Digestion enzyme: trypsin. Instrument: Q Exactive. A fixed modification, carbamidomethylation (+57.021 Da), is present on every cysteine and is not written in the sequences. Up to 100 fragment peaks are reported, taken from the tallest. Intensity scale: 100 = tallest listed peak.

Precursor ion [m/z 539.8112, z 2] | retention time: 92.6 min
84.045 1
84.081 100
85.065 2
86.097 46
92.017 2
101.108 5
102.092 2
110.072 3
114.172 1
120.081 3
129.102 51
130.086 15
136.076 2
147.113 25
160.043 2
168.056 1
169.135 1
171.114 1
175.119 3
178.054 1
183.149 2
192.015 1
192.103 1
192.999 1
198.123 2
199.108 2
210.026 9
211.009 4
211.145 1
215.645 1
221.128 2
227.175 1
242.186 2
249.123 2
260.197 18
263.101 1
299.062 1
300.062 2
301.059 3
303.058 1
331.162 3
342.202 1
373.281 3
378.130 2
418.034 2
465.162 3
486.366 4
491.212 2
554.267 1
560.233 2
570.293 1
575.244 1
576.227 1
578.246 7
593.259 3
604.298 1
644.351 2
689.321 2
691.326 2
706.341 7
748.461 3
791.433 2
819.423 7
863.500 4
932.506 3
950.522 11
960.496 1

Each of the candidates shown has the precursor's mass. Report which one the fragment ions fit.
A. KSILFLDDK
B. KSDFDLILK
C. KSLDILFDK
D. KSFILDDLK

B, namely KSDFDLILK.

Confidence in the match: high
Assigned peaks: y1 +K at 147.113; y2 +L at 260.197; y3 +I at 373.281; y4 +L at 486.366; y6 +FD at 748.461; y8 +SD at 950.522; b3 +KSD at 331.162; b5 +FD at 593.259; b6 +L at 706.341; b7 +I at 819.423; b8 +L at 932.506; y1-H2O at 129.102; y1-NH3 at 130.086; y2-H2O at 242.186; b2-H2O at 198.123; b2-NH3 at 199.108; b5-H2O at 575.244; b5-NH3 at 576.227; b6-NH3 at 689.321; a1 at 101.108; a7 at 791.433; int. LI at 227.175; int. DF at 263.101; int. DLI at 342.202; int. DFD at 378.130; int. SDFD at 465.162; int. DFDL at 491.212; immonium K-NH3 at 84.081; immonium L/I at 86.097; immonium F at 120.081